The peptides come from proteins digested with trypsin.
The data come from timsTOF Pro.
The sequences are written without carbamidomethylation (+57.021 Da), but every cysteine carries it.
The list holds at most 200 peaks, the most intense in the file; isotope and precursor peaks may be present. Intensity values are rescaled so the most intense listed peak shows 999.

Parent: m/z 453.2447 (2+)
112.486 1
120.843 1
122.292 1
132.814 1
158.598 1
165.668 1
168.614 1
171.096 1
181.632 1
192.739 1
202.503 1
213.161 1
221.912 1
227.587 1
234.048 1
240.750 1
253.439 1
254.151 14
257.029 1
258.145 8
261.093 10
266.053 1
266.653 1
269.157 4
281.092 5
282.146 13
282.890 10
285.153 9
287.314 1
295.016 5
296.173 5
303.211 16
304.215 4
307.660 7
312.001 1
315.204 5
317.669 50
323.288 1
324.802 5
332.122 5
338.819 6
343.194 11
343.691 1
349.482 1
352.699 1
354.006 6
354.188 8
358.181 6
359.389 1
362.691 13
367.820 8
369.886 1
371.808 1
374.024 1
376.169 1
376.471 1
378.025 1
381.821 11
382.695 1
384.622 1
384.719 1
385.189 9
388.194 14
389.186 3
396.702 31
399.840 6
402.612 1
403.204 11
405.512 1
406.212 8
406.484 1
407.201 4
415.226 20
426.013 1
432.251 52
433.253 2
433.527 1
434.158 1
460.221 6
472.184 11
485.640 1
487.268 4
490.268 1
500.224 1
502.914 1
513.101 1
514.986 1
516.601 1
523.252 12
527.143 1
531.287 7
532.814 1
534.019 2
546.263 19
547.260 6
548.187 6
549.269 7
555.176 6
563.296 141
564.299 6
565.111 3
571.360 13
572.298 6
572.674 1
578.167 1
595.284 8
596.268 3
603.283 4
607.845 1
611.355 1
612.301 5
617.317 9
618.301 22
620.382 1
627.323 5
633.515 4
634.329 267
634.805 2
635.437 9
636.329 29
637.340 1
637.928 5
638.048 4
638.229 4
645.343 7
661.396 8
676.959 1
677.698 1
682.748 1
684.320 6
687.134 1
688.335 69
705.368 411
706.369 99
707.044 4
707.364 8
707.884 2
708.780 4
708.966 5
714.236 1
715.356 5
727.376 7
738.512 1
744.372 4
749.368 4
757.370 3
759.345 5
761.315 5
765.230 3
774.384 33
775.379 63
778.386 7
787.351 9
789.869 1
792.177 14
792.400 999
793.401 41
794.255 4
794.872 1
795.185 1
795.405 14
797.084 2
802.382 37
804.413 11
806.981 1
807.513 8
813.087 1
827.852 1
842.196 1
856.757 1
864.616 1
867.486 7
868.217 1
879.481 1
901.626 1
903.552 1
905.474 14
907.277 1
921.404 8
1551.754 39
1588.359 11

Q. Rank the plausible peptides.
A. ISAAMEKR 0.99

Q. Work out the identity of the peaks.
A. 254.151 (b3-H2O) | 258.145 (int(EK)) | 282.146 (y4^2+) | 303.211 (y2) | 304.215 (y2 iso1) | 317.669 (y5^2+) | 332.122 (int(AME)) | 343.194 (b4) | 388.194 (y7-NH3^2+) | 396.702 (y7^2+) | 415.226 (y3-NH3) | 432.251 (y3) | 433.253 (y3 iso1) | 460.221 (int(AMEK)) | 546.263 (y4-NH3) | 563.296 (y4) | 564.299 (y4 iso1) | 603.283 (b6) | 634.329 (y5) | 688.335 (y6-NH3) | 705.368 (y6) | 706.369 (y6 iso1) | 774.384 (y7-H2O) | 775.379 (y7-NH3) | 792.400 (y7) | 793.401 (y7 iso1) | 905.474 (parent)